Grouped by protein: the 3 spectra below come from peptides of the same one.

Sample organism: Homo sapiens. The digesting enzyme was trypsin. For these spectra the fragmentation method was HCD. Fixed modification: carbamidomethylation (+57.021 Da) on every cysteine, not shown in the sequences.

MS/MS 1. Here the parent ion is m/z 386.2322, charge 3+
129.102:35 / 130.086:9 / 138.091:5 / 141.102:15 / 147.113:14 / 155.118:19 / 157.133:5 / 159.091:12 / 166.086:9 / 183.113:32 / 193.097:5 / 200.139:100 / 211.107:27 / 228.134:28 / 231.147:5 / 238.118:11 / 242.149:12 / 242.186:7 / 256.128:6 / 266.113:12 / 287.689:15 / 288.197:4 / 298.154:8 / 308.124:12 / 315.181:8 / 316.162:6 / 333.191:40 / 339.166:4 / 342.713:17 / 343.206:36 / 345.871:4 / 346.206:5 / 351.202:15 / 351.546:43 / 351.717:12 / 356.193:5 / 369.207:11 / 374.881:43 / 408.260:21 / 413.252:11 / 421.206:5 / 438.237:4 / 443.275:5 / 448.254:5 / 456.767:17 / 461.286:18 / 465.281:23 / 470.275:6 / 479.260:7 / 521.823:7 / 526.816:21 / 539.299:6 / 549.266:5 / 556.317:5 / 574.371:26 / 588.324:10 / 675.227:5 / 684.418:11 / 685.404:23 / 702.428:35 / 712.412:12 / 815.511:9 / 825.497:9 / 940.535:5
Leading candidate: NLNIQLKWK - 99%
Fragment ions:
129.102:35 y1-H2O / 130.086:9 y1-NH3 / 138.091:5 ? / 141.102:15 ? / 147.113:14 y1 / 155.118:19 ? / 157.133:5 ? / 159.091:12 imm(W) / 166.086:9 ? / 183.113:32 ? / 193.097:5 ? / 200.139:100 a2 / 211.107:27 b2-NH3 / 228.134:28 b2 / 231.147:5 y3²⁺ / 238.118:11 ? / 242.149:12 IQ internal / 242.186:7 LK internal / 256.128:6 ? / 266.113:12 ? / 287.689:15 y4²⁺ / 288.197:4 ? / 298.154:8 ? / 308.124:12 ? / 315.181:8 y2-H2O / 316.162:6 y2-NH3 / 333.191:40 y2 / 339.166:4 ? / 342.713:17 ? / 343.206:36 y5-NH3²⁺ / 345.871:4 ? / 346.206:5 ? / 351.202:15 ? / 351.546:43 ? / 351.717:12 y5²⁺ / 356.193:5 NIQ internal / 369.207:11 ? / 374.881:43 ? / 408.260:21 y6²⁺ / 413.252:11 ? / 421.206:5 ? / 438.237:4 b4-NH3 / 443.275:5 y3-H2O / 448.254:5 ? / 456.767:17 y7-NH3²⁺ / 461.286:18 y3 / 465.281:23 y7²⁺ / 470.275:6 ? / 479.260:7 ? / 521.823:7 y8²⁺ / 526.816:21 ? / 539.299:6 ? / 549.266:5 ? / 556.317:5 ? / 574.371:26 y4 / 588.324:10 ? / 675.227:5 ? / 684.418:11 ? / 685.404:23 y5-NH3 / 702.428:35 y5 / 712.412:12 ? / 815.511:9 y6 / 825.497:9 ? / 940.535:5 ?

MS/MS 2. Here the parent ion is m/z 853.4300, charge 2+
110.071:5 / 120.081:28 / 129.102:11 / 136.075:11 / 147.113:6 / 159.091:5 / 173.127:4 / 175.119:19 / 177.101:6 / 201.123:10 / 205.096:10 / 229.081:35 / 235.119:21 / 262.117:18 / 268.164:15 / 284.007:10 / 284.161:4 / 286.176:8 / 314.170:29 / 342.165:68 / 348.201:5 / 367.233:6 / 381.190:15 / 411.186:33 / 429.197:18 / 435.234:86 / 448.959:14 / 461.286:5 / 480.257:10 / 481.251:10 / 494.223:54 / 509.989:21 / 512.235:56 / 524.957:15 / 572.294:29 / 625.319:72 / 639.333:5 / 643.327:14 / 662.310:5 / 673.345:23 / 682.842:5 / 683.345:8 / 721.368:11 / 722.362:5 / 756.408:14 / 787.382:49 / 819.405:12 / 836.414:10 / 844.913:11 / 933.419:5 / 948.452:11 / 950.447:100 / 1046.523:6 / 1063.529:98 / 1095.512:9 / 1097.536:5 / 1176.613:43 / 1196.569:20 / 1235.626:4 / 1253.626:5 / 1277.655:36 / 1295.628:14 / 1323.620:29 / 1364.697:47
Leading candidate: [+42.0106]-GELSTLLYNTHPYR - 99%
Fragment ions:
110.071:5 imm(H) / 120.081:28 ? / 129.102:11 ? / 136.075:11 imm(Y) / 147.113:6 ? / 159.091:5 ? / 173.127:4 LS-CO internal / 175.119:19 y1 / 177.101:6 ? / 201.123:10 LS internal / 205.096:10 ? / 229.081:35 b2 / 235.119:21 HP internal / 262.117:18 ? / 268.164:15 ? / 284.007:10 ? / 284.161:4 ? / 286.176:8 ? / 314.170:29 a3 / 342.165:68 b3 / 348.201:5 ? / 367.233:6 ? / 381.190:15 ? / 411.186:33 b4-H2O / 429.197:18 b4 / 435.234:86 y3 / 448.959:14 ? / 461.286:5 ? / 480.257:10 ? / 481.251:10 ? / 494.223:54 ? / 509.989:21 ? / 512.235:56 b5-H2O / 524.957:15 ? / 572.294:29 y4 / 625.319:72 b6-H2O / 639.333:5 y10²⁺ / 643.327:14 b6 / 662.310:5 ? / 673.345:23 y5 / 682.842:5 ? / 683.345:8 ? / 721.368:11 ? / 722.362:5 ? / 756.408:14 b7 / 787.382:49 y6 / 819.405:12 ? / 836.414:10 ? / 844.913:11 p-NH3²⁺ / 933.419:5 y7-NH3 / 948.452:11 ? / 950.447:100 y7 / 1046.523:6 ? / 1063.529:98 y8 / 1095.512:9 ? / 1097.536:5 ? / 1176.613:43 y9 / 1196.569:20 ? / 1235.626:4 ? / 1253.626:5 ? / 1277.655:36 y10 / 1295.628:14 ? / 1323.620:29 ? / 1364.697:47 y11

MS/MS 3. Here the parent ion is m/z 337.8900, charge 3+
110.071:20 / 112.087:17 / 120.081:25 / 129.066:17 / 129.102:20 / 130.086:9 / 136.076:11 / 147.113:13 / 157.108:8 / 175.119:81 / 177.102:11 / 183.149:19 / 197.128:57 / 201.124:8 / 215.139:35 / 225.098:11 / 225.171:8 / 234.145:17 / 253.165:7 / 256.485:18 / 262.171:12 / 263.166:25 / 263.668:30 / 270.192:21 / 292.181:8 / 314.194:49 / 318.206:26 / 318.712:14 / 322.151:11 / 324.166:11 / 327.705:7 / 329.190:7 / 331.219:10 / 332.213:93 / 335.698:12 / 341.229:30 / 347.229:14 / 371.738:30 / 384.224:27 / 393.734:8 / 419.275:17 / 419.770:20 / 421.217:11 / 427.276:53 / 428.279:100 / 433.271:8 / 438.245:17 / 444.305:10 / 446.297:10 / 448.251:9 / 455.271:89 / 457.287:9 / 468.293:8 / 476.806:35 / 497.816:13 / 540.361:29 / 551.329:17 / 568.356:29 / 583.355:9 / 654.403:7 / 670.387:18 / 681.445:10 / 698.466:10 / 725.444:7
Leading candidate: RLANLIRR - 99%
Fragment ions:
110.071:20 ? / 112.087:17 imm(R-NH3) / 120.081:25 ? / 129.066:17 ? / 129.102:20 ? / 130.086:9 ? / 136.076:11 ? / 147.113:13 ? / 157.108:8 y1-H2O / 175.119:81 y1 / 177.102:11 ? / 183.149:19 ? / 197.128:57 ? / 201.124:8 ? / 215.139:35 ? / 225.098:11 ? / 225.171:8 ? / 234.145:17 ? / 253.165:7 b2-NH3 / 256.485:18 ? / 262.171:12 ? / 263.166:25 ? / 263.668:30 ? / 270.192:21 b2 / 292.181:8 ? / 314.194:49 y2-NH3 / 318.206:26 ? / 318.712:14 ? / 322.151:11 ? / 324.166:11 ? / 327.705:7 y5-NH3²⁺ / 329.190:7 ? / 331.219:10 y2 / 332.213:93 p-NH3³⁺ / 335.698:12 ? / 341.229:30 b3 / 347.229:14 ? / 371.738:30 y6²⁺ / 384.224:27 ? / 393.734:8 ? / 419.275:17 b7²⁺ / 419.770:20 y7-NH3²⁺ / 421.217:11 ? / 427.276:53 y3-NH3 / 428.279:100 y7²⁺ / 433.271:8 ? / 438.245:17 b4-NH3 / 444.305:10 y3 / 446.297:10 ? / 448.251:9 ? / 455.271:89 b4 / 457.287:9 ? / 468.293:8 ? / 476.806:35 ? / 497.816:13 ? / 540.361:29 y4-NH3 / 551.329:17 b5-NH3 / 568.356:29 b5 / 583.355:9 ? / 654.403:7 y5-NH3 / 670.387:18 ? / 681.445:10 b6 / 698.466:10 ? / 725.444:7 y6-NH3

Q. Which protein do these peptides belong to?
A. GPI-anchor transamidase component PIGT (PIGT, Q969N2).

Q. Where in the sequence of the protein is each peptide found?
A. NLNIQLKWK (331-339), GELSTLLYNTHPYR (366-379), RLANLIRR (564-571).

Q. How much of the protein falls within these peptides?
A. 5% coverage, from 31 of 578 residues.